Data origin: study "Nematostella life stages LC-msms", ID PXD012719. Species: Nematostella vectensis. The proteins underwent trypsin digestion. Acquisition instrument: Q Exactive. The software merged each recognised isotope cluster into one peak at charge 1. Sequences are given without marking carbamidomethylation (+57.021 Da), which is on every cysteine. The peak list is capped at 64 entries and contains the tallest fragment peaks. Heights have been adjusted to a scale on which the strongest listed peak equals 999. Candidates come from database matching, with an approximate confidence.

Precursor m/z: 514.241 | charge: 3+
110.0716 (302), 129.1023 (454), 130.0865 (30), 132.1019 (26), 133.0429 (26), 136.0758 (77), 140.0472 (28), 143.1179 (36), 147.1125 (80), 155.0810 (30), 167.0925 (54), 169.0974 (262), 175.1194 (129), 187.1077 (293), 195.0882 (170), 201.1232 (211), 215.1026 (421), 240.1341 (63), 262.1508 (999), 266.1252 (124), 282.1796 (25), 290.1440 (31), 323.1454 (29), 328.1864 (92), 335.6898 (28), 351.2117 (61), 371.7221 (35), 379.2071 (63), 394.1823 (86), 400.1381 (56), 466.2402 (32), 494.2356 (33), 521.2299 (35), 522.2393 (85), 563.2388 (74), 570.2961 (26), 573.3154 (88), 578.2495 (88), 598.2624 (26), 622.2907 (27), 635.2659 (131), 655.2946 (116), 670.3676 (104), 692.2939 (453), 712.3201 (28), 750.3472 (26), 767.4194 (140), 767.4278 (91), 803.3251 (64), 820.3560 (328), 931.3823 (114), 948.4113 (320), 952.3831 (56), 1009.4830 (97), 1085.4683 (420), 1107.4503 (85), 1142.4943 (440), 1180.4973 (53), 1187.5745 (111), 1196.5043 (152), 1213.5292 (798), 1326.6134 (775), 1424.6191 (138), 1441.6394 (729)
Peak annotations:
y2 262.1508
y13 1213.5292
y14 1326.6134
y15 1441.6394
y8 692.2939
y12 1142.4943
b2 215.1026
y11 1085.4683
y9 820.3560
y10 948.4113
Imm-H 110.0716
a2 187.1077
internal-GH 195.0882
y13-NH3 1196.5043
y15-NH3 1424.6191
y7 635.2659
y1 175.1194
internal-HQ 266.1252
y14-NH3++ 655.2946
y10-NH3 931.3823
b3 328.1864
y6 578.2495
internal-HQQ 394.1823
y12-NH3++ 563.2388
y9-NH3 803.3251
internal-IAGH 379.2071
internal-GH-CO 167.0925
y5 521.2299
internal-GHQ 323.1454
y15-H2O++ 712.3201
y13-H2O++ 598.2624
Possible identities:
  VDIAGHQQGGGGSDSR - 0.99
Chemical formula: C60H97N23O25 | Monoisotopic mass: 1539.7026 Da | Intensity explained: 75% | Backbone bonds with an ion: 13 of 15 | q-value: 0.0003 | Protein: RRM domain-containing protein (NEMVEDRAFT_v1g238031, A7RG78) | Residues: 174-189 | Observed mass: 1539.701 Da